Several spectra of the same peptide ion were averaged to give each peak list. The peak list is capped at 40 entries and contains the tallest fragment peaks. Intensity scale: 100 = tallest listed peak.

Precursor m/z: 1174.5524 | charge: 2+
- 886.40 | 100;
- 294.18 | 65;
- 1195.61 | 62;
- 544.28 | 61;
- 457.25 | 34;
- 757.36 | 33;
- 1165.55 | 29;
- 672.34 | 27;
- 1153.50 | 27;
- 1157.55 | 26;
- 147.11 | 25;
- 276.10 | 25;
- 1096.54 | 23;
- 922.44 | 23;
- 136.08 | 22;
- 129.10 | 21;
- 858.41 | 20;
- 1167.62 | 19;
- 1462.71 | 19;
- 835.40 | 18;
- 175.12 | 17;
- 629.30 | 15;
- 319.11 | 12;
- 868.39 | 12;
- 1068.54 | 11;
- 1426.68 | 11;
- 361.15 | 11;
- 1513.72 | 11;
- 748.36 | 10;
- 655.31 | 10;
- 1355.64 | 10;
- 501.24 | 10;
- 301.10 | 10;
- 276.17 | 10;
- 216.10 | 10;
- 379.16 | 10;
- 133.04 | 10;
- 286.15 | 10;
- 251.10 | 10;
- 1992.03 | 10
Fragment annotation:
y1 147.11
y2 294.18
y3 457.25
y4 544.28
y5 672.34
y6 835.40
y7 922.44
y9 1153.50
y12 1462.71
b2 286.15
b4 501.24
b5 629.30
b6 757.36
b7 886.40
b9 1096.54
b10 1195.61
b11 1355.64
b12 1426.68
b13 1513.72
y1-H2O 129.10
y2-H2O 276.17
y5-NH3 655.31
b7-H2O 868.39
b13-H2O++ 748.36
a7 858.41
a9 1068.54
a10 1167.62
precursor-H2O++ 1165.55
int. SQ 216.10
int. SY 251.10
int. C(cam)AS-H2O 301.10
int. C(cam)AS 319.11
int. SYQ-H2O 361.15
int. SYQ 379.16
imm. C(cam) 133.04
imm. Y 136.08
Proposed sequence: ERSQQQEPLVC(cam)ASYQSYFK
Conf.: 99%
Modified residues: carbamidomethylation on C11
Intensity explained: 91%
Order not fixed by the main ion series: E1-R2, S3-Q4, P8-L9

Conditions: Material from Homo sapiens was analysed. Fragmentation used: HCD.